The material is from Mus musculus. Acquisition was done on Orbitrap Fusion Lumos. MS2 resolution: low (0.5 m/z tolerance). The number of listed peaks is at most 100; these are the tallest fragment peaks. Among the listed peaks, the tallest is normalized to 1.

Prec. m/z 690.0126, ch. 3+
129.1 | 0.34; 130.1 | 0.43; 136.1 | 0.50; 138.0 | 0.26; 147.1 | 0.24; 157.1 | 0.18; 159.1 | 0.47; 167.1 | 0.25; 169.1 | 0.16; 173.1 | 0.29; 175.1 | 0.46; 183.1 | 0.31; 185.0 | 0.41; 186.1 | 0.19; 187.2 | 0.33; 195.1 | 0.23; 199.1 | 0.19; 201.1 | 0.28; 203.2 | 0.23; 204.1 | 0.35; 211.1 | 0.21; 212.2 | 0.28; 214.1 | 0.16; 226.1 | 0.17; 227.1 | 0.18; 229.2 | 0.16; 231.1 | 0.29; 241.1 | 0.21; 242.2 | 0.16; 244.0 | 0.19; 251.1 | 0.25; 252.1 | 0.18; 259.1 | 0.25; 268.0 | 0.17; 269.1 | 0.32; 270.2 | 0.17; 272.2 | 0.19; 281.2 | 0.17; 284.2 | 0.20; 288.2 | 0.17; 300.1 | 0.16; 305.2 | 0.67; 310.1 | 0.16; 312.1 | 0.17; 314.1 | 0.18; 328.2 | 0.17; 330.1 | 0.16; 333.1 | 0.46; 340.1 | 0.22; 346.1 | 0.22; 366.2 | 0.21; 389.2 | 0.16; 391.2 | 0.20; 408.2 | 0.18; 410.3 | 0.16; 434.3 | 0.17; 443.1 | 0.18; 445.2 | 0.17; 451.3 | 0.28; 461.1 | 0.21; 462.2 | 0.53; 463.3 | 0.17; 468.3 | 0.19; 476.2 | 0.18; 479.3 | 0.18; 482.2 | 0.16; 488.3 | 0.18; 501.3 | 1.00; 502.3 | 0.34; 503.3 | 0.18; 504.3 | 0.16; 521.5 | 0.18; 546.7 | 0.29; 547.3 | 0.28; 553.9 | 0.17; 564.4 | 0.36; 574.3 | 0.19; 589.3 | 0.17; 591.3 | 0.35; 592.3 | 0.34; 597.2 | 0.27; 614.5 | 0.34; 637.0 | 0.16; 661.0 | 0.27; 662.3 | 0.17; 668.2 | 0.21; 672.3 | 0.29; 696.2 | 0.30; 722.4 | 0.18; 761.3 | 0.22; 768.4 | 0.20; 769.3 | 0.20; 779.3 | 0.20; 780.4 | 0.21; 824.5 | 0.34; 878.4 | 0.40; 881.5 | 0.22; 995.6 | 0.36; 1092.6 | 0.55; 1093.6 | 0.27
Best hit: LS(+79.97)PPGGSGSGVPGGGPLLPTAGR (0.60); LSPPGGS(+79.97)GSGVPGGGPLLPTAGR (0.25); LSPPGGSGS(+79.97)GVPGGGPLLPTAGR (0.15)
From protein: Neuroligin-2 (Nlgn2, Q69ZK9)
Residues: 713-735
Organism: Mus musculus
Neutral mass: 2067.016 Da
Peak assignments, assuming the first: 157.1 [y(1)-H2O], 175.1 [y(1)], 183.1 [b(2)-H3PO4], 214.1 [y(2)-H2O], 281.2 [b(2)], 488.3 [b(12)-H3PO4²⁺], 501.3 [y(5)], 502.3 [y(5) 13C], 546.7 [y(12)²⁺], 589.3 [b(6)], 614.5 [y(6)], 722.4 [b(9)-H3PO4], 824.5 [y(8)], 878.4 [b(11)-H3PO4], 881.5 [y(9)], 995.6 [y(11)], 1092.6 [y(12)], 1093.6 [y(12) 13C]